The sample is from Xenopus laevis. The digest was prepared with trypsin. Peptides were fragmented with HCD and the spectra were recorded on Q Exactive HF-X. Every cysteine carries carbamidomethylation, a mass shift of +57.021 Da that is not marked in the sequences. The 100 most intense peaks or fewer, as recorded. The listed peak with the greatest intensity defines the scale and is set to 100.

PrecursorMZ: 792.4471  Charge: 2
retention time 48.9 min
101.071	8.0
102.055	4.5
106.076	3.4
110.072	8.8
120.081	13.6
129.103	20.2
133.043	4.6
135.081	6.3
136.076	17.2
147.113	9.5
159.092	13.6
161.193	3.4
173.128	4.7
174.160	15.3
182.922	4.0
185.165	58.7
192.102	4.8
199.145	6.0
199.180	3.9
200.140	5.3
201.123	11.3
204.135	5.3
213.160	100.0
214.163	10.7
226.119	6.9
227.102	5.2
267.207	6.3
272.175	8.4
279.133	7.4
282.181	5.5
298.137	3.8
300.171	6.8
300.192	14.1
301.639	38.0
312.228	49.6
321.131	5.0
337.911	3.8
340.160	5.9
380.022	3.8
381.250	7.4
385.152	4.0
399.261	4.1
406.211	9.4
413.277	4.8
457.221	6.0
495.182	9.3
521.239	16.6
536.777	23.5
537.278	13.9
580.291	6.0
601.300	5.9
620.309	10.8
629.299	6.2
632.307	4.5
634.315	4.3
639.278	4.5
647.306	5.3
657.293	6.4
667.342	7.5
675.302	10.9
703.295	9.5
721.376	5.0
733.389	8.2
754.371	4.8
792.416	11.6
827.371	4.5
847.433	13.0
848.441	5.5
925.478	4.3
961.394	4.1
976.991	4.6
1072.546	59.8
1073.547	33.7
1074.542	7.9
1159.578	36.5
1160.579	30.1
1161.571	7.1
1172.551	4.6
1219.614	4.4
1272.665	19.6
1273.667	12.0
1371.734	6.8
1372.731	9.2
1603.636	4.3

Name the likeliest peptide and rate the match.
LVVLSPQNLVDCVK
P(correct): 99%

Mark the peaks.
y(1) at 147.113; y(3) at 406.211; y(4) at 521.239; y(5) at 620.309; y(6) at 733.389; y(7) at 847.433; y(9) at 1072.546; y(9)^2 at 536.777; y(10) at 1159.578; y(10)^2 at 580.291; y(11) at 1272.665; y(12) at 1371.734; b(2) at 213.160; b(3) at 312.228; y(1)-H2O at 129.103; a(2) at 185.165; internal-LS-CO at 173.128; internal-VV at 199.145; internal-LS at 201.123; internal-PQ at 226.119; internal-VLS-H2O at 282.181; internal-VLS at 300.192; internal-PQN at 340.160; internal-VVLS at 399.261; internal-PQNLVD at 667.342; immonium Q at 101.071; immonium C(cam) at 133.043; b(2) M+1 at 214.163; y(9)^2 M+1 at 537.278; y(7) M+1 at 848.441; y(9) M+1 at 1073.547; y(9) M+2 at 1074.542; y(10) M+1 at 1160.579; y(11) M+1 at 1273.667; y(12) M+1 at 1372.731

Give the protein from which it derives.
Cathepsin K L homeolog precursor (ctsk.L, A8WH59), residues 161 to 174 (shared; other genes: 1).

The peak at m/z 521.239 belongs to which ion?
The ion at m/z 521.239 is y(4), corresponding to the last 4 residues (DCVK), charge 1+.

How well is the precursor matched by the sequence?
The error is +2.8 ppm relative to the theoretical m/z of 792.4449.